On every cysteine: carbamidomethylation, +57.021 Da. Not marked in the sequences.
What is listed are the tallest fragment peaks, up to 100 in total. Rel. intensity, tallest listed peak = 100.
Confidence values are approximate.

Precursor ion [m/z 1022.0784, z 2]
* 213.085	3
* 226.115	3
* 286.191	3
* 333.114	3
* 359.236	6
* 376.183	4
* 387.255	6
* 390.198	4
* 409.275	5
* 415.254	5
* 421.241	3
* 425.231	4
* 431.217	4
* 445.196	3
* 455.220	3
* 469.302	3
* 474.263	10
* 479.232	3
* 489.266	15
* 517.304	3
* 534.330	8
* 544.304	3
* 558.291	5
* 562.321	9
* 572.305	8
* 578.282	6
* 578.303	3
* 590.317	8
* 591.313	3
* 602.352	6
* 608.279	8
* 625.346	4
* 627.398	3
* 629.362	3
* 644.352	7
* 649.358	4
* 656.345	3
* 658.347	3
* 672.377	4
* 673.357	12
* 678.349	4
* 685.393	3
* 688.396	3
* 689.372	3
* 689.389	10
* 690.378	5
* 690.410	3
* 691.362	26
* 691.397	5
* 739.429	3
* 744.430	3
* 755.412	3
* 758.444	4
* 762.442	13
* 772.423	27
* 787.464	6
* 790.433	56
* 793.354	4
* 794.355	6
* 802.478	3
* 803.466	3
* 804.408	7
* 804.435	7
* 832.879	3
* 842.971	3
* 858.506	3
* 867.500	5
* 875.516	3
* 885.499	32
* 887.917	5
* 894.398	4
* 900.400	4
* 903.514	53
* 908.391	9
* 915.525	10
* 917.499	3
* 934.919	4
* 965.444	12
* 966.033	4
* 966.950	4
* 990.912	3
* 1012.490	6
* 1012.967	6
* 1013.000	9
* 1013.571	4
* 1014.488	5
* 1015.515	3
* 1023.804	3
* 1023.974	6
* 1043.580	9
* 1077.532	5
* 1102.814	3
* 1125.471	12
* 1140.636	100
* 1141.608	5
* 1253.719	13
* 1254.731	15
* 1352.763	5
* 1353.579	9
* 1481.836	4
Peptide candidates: {"LTSLFEVLPQQVTIDAIR": "secure"}
Chemical formula: C93H155N23O28 | Theoretical neutral mass: 2042.1412 Da | Bonds covered: 11 of 17 | Source protein: Utrophin (UTRN, P46939) | Termini: one end was not made by the enzyme | Residues whose order the peaks leave open: L1-L4, T13-I14, A16-R18
Ion assignments:
  359.236 y3 +AIR
  474.263 y4 +D
  688.396 y6 +TI
  787.464 y7 +V
  915.525 y8 +Q
  1043.580 y9 +Q
  1140.636 y10 +P
  1253.719 y11 +L
  1481.836 y13 +EV
  415.254 b4
  562.321 b5 +F
  691.362 b6 +E
  790.433 b7 +V
  903.514 b8 +L
  544.304 b5-H2O
  673.357 b6-H2O
  772.423 b7-H2O
  885.499 b8-H2O
  534.330 a5
  762.442 a7
  875.516 a8
  1013.571 precursor-NH3^2
  376.183 int. FEV
  390.198 int. LFE
  489.266 int. LFEV
  1254.731 y11 iso1

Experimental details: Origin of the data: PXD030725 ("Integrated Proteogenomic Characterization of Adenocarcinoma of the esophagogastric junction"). The sample is from Homo sapiens. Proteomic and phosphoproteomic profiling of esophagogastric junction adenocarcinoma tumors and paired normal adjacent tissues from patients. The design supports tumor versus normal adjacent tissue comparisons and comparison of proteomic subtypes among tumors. The sample: material: esophagogastric junction tissue. Digestion was done with trypsin. Instrument for these spectra: autoflex.